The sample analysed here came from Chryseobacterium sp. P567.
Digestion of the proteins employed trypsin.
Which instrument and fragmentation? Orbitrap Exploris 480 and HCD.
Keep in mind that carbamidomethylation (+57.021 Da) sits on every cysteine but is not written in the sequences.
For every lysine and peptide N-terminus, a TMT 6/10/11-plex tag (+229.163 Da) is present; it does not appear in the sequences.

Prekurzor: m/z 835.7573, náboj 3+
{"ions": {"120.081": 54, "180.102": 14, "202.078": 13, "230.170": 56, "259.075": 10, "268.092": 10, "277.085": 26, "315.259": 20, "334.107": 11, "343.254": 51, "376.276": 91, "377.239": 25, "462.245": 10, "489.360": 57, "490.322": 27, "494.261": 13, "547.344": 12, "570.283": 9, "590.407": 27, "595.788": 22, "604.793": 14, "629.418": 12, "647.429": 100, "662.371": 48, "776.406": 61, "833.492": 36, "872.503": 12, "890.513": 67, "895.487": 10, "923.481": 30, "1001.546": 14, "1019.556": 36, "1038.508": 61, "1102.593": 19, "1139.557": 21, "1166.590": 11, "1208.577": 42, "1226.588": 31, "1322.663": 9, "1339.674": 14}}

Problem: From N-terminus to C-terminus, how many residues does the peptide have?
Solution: The peptide has 19 residues.

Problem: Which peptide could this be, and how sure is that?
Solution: FLGDNFDTSLM(ox)EGGEGTLK (0.99)

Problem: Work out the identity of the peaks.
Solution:
376.276  y1
489.360  y2
590.407  y3
647.429  y4
833.492  y6
890.513  y7
1019.556  y8
1166.590  y9
377.239  b1
490.322  b2
547.344  b3
662.371  b4
923.481  b6
1038.508  b7
1139.557  b8
1226.588  b9
1339.674  b10
629.418  y4-H2O
872.503  y7-H2O
1001.546  y8-H2O
1102.593  y9-CH4SO
1208.577  b9-H2O
895.487  a6
259.075  int. M(ox)E-H2O
277.085  int. M(ox)E
334.107  int. M(ox)EG
120.081  immonium F
230.170  tag ion